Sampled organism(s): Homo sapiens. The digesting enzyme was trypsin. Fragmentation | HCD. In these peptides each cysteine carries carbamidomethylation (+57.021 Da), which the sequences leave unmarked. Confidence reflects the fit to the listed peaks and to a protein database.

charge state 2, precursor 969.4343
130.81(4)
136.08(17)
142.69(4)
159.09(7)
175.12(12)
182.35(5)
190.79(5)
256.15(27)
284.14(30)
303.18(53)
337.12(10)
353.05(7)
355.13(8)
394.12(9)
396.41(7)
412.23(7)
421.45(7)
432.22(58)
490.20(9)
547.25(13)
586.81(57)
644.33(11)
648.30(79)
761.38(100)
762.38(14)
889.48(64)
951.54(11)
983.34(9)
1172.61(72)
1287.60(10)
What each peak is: 175.12 (y1); 303.18 (y2); 432.22 (y3); 547.25 (y4); 648.30 (y5); 761.38 (y6); 889.48 (y7); 1172.61 (y9); 586.81 (y9(2+)); 644.33 (y10(2+)); 355.13 (b4-H2O); 256.15 (int PW-CO); 284.14 (int PW); 136.08 (imm Y); 159.09 (imm W)
What it could be:
  [-17.0265]-QSSSYDDPWKITDEQR (confident, 99%)
Modified residues: cyclisation to pyroglutamate on the N-terminus
Molecular formula: C83H120N22O32
Calculated monoisotopic mass: 1936.8439 Da
Precursor mass error: +5.2 ppm
Protein match: RalBP1-associated Eps domain-containing protein 1 (REPS1, Q96D71)
Taxon: Homo sapiens
Observed mass: 1936.854 Da
Stretches of unproven order: Q1-D6, P8-W9